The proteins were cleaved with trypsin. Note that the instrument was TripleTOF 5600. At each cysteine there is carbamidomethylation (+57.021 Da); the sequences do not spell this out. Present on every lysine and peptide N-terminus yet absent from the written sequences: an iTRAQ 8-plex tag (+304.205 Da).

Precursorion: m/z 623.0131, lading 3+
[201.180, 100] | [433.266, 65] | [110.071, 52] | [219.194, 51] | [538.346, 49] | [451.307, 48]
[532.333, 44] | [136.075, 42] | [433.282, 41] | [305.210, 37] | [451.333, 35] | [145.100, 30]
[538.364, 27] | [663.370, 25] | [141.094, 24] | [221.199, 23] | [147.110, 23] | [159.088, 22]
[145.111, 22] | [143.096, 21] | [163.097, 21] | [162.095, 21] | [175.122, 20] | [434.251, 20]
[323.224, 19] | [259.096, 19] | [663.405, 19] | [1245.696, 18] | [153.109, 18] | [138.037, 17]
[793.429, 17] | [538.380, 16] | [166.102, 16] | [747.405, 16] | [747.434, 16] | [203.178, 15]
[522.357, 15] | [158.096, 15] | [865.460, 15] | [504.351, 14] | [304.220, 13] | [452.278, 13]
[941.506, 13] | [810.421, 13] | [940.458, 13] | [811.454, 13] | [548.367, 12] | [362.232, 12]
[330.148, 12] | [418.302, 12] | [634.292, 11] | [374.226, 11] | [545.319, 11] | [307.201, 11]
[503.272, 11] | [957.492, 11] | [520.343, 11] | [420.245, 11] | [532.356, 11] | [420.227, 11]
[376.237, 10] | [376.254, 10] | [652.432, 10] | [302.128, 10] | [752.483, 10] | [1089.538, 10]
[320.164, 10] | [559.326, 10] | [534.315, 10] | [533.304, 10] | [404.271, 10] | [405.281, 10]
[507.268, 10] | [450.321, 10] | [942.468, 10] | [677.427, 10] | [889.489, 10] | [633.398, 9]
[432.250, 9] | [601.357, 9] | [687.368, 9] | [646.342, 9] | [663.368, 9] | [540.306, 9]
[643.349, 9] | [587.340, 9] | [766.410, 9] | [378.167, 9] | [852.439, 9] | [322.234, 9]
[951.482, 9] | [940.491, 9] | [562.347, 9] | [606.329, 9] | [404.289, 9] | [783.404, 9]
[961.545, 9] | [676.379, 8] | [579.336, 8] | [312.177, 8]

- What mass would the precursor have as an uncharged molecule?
  The m/z less the proton mass (1.00728), all multiplied by 3, is 1866.017 Da.

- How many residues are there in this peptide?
  11 amino acid residues.

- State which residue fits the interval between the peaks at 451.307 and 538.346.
  Between the peaks lies a gap of 87.039, matching serine (S), for which the residue mass is 87.032.

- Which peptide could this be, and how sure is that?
  QVMM[Oxidation]FSATLSK (confidence 0.98)

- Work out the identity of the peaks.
  305.210 whole tag; 405.281 a1; 433.266 b1; 451.307 y1; 504.351 a2; 520.343 y2-18; 532.333 b2; 538.346 y2; 646.342 b3-17; 663.370 b3; 752.483 y4; 810.421 b4; 940.458 b5-17; 957.492 b5

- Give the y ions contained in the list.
  y1, y2 and y4.

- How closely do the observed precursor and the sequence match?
  Calc. m/z 623.0141, error -1.6 ppm.

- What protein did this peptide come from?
  RNA helicase (Ahy_A02g009950, A0A445EIW8), residues 731 to 741; it is shared, with other genes numbering 3.